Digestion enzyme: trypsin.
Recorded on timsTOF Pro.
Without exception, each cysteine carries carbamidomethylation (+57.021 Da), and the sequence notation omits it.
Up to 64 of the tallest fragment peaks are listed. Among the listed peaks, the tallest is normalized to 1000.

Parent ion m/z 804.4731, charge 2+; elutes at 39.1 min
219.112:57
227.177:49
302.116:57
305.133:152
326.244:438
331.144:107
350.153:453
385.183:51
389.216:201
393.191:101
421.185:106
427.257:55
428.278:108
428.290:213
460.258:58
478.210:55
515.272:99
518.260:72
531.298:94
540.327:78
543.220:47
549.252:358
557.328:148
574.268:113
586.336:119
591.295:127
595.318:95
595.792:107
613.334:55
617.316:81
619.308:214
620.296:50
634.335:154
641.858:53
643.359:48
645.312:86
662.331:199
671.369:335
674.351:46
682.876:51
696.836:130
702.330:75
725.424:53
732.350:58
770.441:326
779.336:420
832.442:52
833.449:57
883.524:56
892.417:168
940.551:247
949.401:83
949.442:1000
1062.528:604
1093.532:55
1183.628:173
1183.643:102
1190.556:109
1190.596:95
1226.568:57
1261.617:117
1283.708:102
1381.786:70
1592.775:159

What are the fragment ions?
b3 326.244; y6 671.369; y7 770.441; y9 940.551; y4 428.290; y11 1183.628; y5 557.328; y13 1381.786; y8 883.524; int IVVD 427.257; y12^2 641.858; b7 725.424; y13-NH3^2 682.876; b2 227.177

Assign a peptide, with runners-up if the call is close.
LIVVDQGLVNEPALK (99%)

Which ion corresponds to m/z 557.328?
m/z 557.328 is labelled y5, which refers to the last 5 residues (EPALK), charge 1+.

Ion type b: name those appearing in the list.
b2, b3 and b7.

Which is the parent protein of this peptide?
PTS system, N-acetylglucosamine-specific IIBC component (CCNA_00458, A0A0H3C5G3), residues 445 to 459; the same sequence is also encoded elsewhere (other genes: 1).

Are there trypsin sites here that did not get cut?
No.